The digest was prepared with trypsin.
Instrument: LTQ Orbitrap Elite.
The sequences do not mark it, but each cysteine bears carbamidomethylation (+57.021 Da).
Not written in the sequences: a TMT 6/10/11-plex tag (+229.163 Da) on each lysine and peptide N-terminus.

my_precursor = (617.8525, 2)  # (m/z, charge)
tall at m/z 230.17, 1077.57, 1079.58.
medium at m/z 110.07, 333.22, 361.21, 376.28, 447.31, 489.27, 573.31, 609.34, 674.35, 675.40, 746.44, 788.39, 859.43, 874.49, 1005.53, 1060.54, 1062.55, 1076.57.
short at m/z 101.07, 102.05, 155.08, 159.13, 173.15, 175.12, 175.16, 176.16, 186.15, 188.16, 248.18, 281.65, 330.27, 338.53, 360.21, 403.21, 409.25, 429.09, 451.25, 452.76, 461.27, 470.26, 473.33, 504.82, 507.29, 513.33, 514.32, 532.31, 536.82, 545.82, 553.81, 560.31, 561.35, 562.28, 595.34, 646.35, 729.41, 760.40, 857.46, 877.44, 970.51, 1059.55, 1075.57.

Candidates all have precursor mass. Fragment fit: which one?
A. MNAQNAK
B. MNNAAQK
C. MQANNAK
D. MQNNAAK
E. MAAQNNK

Pick C, MQANNAK.

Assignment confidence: 99%
Ion assignments: y1 +K = 376.28, y2 +A = 447.31, y3 +N = 561.35, y4 +N = 675.40, y5 +A = 746.44, y6 +Q = 874.49, b1 +M = 361.21, b2 +Q = 489.27, b3 +A = 560.31, b4 +N = 674.35, b5 +N = 788.39, b6 +A = 859.43, y5-NH3 = 729.41, y6-NH3 = 857.46, a1 = 333.22, a2 = 461.27, a3 = 532.31, a4 = 646.35, a5 = 760.40, p-NH3++ = 609.34, Q immonium = 101.07, whole tag = 230.17